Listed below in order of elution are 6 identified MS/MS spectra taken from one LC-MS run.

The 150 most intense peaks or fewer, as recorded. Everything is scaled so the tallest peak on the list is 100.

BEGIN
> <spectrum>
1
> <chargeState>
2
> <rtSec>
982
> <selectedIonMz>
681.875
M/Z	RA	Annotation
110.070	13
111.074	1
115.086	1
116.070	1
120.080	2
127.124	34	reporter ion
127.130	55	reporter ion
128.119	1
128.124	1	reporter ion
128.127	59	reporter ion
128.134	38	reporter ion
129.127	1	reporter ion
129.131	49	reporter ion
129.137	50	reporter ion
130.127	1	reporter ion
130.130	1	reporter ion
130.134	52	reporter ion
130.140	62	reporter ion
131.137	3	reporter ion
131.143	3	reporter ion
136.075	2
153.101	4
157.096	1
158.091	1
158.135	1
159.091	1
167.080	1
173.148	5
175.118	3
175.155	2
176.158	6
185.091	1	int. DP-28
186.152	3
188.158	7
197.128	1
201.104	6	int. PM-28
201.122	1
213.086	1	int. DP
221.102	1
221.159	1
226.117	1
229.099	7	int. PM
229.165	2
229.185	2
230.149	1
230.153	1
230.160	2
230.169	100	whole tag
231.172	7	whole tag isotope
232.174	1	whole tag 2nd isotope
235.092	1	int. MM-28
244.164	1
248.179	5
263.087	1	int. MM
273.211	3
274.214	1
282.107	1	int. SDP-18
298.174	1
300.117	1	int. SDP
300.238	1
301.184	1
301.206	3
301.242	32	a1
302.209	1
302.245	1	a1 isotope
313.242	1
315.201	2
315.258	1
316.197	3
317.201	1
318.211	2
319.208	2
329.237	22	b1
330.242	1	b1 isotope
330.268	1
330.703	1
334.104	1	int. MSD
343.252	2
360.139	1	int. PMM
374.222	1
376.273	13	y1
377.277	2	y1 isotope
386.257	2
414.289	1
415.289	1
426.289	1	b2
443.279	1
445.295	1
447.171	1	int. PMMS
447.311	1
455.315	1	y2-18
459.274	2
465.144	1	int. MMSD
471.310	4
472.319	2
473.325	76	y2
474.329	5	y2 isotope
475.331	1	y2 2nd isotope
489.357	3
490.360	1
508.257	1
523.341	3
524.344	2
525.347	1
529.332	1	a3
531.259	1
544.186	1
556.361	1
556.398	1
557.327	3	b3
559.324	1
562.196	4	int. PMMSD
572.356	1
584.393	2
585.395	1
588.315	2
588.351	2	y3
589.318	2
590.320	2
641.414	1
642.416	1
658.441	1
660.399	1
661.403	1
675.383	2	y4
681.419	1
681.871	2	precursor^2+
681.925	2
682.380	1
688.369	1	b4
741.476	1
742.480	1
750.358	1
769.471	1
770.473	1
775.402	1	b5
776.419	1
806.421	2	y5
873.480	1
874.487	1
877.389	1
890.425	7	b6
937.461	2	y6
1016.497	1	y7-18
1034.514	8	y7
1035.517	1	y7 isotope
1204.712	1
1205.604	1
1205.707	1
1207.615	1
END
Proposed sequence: (tmt)-VPMMSDPK(tmt), 0.99
Modifications: a TMT 6/10/11-plex tag on the N-terminus and a TMT 6/10/11-plex tag on K8; Intensity explained: 83%; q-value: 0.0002

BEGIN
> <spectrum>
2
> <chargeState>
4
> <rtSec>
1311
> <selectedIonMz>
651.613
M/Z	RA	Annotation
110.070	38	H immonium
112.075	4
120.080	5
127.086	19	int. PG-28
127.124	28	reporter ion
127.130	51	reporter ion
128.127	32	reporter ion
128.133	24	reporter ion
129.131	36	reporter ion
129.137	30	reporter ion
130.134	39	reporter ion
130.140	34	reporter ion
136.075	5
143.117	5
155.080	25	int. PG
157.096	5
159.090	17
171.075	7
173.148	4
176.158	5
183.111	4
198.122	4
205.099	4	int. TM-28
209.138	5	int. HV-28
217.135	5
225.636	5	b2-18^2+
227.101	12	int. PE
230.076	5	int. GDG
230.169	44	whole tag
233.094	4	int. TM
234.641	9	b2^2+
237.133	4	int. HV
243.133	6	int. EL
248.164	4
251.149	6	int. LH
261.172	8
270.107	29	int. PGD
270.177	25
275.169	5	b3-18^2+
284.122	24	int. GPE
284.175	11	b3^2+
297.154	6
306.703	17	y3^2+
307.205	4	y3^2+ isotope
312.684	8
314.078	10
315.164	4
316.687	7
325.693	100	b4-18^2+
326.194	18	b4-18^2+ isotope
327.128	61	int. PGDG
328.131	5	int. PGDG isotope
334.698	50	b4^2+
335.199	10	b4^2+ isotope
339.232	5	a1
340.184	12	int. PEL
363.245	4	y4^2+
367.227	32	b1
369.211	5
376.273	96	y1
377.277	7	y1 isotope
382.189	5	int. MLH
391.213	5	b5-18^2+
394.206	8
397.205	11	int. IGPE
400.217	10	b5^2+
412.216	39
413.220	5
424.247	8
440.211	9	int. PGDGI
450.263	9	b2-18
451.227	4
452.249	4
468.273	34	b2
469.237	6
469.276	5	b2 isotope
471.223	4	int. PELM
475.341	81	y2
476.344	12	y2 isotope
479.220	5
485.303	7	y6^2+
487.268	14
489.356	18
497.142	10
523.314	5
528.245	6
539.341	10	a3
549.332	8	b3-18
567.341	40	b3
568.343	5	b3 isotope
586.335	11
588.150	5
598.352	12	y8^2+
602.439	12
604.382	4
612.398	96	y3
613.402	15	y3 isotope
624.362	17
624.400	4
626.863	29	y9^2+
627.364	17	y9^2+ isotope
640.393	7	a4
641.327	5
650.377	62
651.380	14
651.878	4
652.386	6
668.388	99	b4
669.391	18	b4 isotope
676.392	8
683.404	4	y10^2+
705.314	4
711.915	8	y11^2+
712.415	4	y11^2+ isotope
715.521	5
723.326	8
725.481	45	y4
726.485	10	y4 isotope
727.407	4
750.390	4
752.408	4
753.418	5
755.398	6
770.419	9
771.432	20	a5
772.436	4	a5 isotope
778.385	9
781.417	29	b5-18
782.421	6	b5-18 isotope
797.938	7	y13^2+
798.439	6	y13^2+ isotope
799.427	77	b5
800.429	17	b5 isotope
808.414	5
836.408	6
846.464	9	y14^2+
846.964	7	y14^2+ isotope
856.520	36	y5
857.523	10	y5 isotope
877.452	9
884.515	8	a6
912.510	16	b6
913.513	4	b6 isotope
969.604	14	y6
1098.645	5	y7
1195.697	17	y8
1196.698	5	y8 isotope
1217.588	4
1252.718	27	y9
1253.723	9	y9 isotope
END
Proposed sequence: (tmt)-HTVTMIPGDGIGPELMLHVK(tmt), 0.99
Modifications: a TMT 6/10/11-plex tag on the N-terminus and a TMT 6/10/11-plex tag on K20; Intensity explained: 79%; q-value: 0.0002

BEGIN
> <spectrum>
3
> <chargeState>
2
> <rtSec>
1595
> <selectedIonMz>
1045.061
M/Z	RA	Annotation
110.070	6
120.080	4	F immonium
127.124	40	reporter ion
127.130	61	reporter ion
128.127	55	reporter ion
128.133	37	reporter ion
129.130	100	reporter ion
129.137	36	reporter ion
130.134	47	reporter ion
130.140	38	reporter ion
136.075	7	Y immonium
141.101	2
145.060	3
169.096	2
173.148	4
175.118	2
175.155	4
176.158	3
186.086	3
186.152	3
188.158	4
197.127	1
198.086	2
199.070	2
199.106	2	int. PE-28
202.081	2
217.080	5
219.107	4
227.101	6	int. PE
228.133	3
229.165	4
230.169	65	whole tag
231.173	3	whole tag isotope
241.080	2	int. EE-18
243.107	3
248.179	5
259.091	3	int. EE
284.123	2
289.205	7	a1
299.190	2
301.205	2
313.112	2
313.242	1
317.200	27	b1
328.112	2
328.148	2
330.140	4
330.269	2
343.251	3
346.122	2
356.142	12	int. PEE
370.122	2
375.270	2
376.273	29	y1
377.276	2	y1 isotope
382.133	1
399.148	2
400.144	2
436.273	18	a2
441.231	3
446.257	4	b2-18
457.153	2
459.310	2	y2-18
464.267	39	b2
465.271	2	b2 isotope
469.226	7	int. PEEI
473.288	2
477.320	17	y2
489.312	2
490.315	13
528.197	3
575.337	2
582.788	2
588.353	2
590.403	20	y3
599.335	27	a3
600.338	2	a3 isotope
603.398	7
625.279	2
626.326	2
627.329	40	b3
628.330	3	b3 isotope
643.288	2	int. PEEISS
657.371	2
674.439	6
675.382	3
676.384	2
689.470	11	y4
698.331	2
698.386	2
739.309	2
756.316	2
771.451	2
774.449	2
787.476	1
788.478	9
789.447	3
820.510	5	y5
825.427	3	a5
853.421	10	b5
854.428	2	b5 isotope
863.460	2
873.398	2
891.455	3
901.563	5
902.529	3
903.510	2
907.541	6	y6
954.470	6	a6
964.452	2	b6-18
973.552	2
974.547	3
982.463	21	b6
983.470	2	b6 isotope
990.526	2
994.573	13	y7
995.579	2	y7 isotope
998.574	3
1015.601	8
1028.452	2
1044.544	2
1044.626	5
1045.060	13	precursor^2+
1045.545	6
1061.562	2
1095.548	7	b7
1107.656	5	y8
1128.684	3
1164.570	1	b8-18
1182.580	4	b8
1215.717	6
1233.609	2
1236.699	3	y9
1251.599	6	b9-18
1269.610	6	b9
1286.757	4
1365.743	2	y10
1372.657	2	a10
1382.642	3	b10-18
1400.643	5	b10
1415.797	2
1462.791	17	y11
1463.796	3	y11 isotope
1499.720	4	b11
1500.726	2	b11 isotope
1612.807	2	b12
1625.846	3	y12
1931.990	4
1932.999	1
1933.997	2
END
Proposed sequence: (tmt)-SFYPEEISSMVLTK(tmt), 0.99
Modifications: a TMT 6/10/11-plex tag on the N-terminus and a TMT 6/10/11-plex tag on K14; Intensity explained: 79%; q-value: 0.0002

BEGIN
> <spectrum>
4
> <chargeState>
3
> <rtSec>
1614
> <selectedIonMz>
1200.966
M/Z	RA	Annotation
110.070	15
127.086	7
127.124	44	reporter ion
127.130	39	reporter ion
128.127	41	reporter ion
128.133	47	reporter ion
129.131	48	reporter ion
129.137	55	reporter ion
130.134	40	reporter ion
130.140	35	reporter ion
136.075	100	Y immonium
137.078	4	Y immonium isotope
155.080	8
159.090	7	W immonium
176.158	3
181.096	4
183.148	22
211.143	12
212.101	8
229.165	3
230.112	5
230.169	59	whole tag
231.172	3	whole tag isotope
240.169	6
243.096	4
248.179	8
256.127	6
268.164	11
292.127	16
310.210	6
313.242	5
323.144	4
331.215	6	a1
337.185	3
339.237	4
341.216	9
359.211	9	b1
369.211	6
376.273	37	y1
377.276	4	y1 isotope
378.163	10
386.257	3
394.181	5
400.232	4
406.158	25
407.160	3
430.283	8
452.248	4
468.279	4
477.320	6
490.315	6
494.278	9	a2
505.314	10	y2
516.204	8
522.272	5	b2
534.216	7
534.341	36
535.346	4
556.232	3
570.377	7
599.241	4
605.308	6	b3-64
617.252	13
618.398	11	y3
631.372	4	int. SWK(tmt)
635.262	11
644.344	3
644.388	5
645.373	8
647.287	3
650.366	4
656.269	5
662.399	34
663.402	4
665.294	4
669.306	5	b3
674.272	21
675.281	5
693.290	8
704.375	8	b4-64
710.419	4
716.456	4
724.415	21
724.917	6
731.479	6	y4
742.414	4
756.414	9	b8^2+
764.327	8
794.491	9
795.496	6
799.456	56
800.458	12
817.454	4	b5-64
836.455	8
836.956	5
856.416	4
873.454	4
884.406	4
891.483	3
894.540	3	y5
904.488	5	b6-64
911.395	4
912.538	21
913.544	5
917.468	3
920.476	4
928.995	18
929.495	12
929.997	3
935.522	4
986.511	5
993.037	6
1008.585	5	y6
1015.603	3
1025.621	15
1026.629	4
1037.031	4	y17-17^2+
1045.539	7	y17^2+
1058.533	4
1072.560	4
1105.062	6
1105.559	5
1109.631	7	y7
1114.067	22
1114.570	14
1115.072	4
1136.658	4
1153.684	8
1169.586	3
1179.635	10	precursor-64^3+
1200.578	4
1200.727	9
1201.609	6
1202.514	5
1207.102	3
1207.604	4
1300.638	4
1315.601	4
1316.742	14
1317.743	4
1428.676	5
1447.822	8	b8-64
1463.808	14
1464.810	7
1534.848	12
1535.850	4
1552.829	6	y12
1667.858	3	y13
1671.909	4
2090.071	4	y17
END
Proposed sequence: (tmt)-EYM(ox)VISWK(tmt)PPLDDGGSEITNYIIEK(tmt), 0.90
Modifications: a TMT 6/10/11-plex tag on the N-terminus, oxidation on M3, a TMT 6/10/11-plex tag on K8 and a TMT 6/10/11-plex tag on K25; Intensity explained: 45%; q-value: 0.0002

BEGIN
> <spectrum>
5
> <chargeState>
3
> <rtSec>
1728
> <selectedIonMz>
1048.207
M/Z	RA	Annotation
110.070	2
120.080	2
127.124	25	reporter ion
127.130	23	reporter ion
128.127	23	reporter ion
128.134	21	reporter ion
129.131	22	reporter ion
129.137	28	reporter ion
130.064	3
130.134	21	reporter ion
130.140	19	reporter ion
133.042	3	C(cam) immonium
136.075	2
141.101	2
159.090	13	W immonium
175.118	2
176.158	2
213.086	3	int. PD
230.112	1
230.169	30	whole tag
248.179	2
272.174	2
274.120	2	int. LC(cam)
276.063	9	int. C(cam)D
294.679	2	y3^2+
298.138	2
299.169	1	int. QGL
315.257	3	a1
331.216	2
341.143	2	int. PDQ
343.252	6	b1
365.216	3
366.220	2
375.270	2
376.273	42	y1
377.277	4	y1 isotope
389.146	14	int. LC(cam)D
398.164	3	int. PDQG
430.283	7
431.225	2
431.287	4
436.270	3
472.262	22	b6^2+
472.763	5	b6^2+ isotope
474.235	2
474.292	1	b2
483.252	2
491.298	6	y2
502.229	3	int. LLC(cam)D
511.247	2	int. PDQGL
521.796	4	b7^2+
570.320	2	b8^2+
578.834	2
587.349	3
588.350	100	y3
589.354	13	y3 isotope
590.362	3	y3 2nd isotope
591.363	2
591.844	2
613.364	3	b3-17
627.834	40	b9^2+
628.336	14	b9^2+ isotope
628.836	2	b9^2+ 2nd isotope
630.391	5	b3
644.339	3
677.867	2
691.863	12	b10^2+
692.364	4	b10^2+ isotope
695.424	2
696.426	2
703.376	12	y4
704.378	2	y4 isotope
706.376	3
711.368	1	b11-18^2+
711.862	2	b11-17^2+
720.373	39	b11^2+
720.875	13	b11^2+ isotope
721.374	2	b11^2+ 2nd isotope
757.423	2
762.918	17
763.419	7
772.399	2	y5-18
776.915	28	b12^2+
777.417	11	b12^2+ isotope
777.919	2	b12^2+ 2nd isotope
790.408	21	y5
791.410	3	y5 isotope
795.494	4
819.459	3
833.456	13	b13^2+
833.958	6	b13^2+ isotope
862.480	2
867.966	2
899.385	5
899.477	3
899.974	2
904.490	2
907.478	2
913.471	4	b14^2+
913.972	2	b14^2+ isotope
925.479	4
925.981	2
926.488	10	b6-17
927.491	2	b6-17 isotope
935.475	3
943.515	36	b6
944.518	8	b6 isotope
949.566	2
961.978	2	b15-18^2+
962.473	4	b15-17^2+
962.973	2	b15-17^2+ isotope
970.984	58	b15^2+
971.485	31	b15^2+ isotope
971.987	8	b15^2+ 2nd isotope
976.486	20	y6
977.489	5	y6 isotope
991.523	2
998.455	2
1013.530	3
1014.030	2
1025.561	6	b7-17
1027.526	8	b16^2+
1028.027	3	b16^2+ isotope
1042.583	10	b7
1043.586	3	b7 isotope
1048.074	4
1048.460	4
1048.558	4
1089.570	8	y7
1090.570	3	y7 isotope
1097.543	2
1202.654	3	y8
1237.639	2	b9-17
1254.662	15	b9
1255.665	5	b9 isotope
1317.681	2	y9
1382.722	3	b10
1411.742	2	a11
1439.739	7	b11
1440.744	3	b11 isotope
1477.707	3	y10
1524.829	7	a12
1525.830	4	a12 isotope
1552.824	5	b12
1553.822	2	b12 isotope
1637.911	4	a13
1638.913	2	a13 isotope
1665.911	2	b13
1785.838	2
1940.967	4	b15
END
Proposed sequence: (tmt)-IMRPTDVPDQGLLC(cam)DLLWSDPDK(tmt), 0.99
Modifications: a TMT 6/10/11-plex tag on the N-terminus, carbamidomethylation on C14 and a TMT 6/10/11-plex tag on K23; Intensity explained: 87%; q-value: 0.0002

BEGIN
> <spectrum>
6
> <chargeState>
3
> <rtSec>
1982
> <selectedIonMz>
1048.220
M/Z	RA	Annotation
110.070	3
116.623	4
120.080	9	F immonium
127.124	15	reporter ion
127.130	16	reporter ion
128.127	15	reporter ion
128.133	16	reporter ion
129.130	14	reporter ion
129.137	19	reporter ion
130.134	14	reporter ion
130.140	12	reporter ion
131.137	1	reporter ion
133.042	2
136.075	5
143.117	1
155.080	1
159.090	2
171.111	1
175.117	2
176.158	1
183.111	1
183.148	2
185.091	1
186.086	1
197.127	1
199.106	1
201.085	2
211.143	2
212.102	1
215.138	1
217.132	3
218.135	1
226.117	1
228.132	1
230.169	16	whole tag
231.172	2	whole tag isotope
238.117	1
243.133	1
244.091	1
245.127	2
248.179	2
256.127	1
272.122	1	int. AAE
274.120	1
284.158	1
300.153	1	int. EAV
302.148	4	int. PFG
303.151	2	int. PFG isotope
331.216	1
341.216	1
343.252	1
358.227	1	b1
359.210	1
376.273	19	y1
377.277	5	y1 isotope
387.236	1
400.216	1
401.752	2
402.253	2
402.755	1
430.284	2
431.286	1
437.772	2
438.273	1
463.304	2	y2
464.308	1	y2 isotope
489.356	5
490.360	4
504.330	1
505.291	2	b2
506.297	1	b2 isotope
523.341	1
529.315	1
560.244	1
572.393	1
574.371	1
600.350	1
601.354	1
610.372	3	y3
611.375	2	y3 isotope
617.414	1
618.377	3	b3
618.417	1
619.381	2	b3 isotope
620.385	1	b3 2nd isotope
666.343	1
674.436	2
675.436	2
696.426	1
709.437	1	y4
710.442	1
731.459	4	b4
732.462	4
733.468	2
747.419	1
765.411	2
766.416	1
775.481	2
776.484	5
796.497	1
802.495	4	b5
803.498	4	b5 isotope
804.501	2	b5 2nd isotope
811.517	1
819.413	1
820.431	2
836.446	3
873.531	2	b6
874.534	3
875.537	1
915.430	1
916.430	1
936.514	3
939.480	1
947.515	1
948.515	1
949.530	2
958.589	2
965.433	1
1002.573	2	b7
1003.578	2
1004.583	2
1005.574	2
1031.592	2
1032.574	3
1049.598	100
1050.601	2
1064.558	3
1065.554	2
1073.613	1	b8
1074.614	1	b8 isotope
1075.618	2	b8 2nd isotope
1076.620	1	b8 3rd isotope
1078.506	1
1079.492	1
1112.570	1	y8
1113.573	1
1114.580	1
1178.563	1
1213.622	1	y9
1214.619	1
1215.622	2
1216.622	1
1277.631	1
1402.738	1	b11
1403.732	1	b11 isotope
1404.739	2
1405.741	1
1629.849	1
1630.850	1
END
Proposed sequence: (tmt)-QFLLAAEAVDDIPFGITSNSDVFSK(tmt), 0.99
Modifications: a TMT 6/10/11-plex tag on the N-terminus and a TMT 6/10/11-plex tag on K25; Intensity explained: 46%; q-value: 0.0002

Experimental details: They suggest casein labelled with tandem mass tags (TMT) and measured in four runs, possibly as a method or standard test. Digest: trypsin. Precursor fragmentation: HCD.